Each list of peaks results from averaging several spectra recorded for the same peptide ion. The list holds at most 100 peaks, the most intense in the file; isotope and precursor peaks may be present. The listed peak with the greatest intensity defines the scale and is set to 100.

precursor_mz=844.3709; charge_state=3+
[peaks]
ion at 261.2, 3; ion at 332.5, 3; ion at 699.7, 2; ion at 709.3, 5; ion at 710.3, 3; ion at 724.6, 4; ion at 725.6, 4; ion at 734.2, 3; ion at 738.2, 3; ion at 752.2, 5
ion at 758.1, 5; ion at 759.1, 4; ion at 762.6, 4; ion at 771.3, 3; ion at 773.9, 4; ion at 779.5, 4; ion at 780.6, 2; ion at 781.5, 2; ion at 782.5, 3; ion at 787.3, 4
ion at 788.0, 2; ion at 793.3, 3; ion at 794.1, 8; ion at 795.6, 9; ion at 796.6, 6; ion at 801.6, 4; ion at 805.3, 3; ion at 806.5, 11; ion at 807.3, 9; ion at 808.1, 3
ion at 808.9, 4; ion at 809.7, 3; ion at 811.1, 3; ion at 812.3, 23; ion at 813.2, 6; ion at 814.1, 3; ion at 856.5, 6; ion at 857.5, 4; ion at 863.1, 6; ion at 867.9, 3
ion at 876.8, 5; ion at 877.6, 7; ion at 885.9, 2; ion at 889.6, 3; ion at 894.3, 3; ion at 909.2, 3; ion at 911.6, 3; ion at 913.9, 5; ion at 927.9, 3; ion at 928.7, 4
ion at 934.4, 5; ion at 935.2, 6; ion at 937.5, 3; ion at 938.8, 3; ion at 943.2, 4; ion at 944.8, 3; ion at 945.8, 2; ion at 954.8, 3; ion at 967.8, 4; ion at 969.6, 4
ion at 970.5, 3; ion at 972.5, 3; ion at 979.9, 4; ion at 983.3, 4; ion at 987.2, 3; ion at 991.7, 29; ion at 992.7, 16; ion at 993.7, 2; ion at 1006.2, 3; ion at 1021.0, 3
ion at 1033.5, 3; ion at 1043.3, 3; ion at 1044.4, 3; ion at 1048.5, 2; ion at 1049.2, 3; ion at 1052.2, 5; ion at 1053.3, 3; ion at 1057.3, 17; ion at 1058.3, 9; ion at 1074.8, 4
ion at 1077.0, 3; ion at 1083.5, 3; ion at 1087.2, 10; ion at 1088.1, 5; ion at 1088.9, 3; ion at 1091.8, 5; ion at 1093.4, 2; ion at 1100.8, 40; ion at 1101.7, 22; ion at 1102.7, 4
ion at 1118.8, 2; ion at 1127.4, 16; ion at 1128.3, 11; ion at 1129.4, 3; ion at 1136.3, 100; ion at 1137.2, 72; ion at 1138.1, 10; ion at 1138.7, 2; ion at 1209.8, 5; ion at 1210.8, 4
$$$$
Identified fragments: b(2) = 261.2 | y(6) = 709.3 | b(7) = 779.5 | y(13)++ = 795.6 | y(7) = 856.5 | b(15)-H3PO4++ = 863.1 | y(16)++ = 991.7 | y(17)++ = 1057.3 | y(19)-H3PO4++ = 1087.2 | y(18)++ or b(19)-H3PO4++ = 1100.8 | y(19)-H2O++ or y(19)-NH3++ = 1127.4 | y(19)++ = 1136.3
Rank 1: LFASMNDYNS(ph)PNKLFSEQMSK, confident
Modifications: phosphorylation on S10; Molecular formula: C107H164N27O38PS2; Share of listed intensity explained: 34%; Bond coverage: 7 of 20

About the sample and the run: The sample material stems from Plasmodium falciparum. How were the ions fragmented? By CID. Fragment tolerance: 0.5 m/z.